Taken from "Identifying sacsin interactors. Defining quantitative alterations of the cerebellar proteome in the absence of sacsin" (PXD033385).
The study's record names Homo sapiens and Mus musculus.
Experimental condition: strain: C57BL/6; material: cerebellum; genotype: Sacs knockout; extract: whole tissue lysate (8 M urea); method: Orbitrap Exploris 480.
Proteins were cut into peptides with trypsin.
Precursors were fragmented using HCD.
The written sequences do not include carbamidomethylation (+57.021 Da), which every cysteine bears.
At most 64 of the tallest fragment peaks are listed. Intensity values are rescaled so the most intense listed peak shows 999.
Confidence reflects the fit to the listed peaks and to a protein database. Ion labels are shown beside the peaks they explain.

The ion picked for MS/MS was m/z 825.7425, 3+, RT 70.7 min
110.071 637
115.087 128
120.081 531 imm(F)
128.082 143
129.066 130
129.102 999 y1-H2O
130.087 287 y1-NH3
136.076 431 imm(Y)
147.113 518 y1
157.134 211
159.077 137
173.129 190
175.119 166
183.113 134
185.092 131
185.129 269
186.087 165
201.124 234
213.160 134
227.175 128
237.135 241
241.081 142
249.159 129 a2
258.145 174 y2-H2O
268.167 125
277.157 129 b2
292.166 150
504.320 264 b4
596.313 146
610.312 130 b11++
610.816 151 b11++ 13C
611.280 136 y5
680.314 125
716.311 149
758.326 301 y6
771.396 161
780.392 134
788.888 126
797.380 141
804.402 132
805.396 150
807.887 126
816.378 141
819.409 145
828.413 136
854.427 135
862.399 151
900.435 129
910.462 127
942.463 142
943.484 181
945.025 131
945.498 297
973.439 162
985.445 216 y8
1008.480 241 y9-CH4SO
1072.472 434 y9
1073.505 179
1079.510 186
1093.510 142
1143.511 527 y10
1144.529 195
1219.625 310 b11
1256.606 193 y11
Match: IYKVPSTETEALASNLM[Oxidation]GMFEK (confidence 85%)
Chemical formula: C109H175N25O36S2 | Monoisotopic mass: 2474.2073 Da | Precursor error: -0.7 ppm | Intensity explained: 45% | Bond coverage: 9 of 21